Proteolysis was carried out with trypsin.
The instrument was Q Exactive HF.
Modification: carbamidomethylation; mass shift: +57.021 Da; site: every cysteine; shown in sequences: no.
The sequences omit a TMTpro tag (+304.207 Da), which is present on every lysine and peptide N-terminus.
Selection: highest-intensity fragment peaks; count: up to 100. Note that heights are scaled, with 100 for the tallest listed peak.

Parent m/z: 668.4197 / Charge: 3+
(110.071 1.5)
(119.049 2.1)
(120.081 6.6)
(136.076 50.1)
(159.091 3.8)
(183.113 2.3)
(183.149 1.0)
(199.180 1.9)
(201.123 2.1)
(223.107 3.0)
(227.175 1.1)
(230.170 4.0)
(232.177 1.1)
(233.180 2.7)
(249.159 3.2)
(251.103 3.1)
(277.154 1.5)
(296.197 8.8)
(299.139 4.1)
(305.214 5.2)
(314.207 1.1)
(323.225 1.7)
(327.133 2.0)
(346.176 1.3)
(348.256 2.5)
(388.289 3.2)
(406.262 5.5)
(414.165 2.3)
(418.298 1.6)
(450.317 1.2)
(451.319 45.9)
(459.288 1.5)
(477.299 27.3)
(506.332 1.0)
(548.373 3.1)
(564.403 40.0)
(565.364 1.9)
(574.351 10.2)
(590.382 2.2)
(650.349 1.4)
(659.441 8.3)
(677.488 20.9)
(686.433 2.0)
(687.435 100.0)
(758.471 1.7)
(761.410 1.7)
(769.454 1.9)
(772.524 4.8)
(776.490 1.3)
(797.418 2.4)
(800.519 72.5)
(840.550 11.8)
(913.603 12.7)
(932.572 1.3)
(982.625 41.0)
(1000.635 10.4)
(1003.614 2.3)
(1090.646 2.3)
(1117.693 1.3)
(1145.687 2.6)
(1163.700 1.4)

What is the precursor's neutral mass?
The m/z less the proton mass (1.00728), all multiplied by 3, is 2002.237 Da.

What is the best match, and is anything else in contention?
TAPLLLSYYLIK, confident

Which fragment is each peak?
* 451.319 = y1+
* 564.403 = y2+
* 677.488 = y3+
* 840.550 = y4+
* 1003.614 = y5+
* 1090.646 = y6+
* 406.262 = b1+
* 477.299 = b2+
* 574.351 = b3+
* 687.435 = b4+
* 800.519 = b5+
* 913.603 = b6+
* 1000.635 = b7+
* 1163.700 = b8+
* 459.288 = b2-H2O+
* 982.625 = b7-H2O+
* 1145.687 = b8-H2O+
* 659.441 = a4+
* 772.524 = a5+
* 183.113 = int LS-H2O
* 199.180 = int LL-CO
* 201.123 = int LS
* 223.107 = int SY-CO
* 227.175 = int LL
* 249.159 = int YL-CO
* 251.103 = int SY
* 277.154 = int YL
* 296.197 = int LLS-H2O
* 299.139 = int YY-CO
* 314.207 = int LLS
* 327.133 = int YY
* 414.165 = int SYY
* 136.076 = Y immonium
* 305.214 = tag ion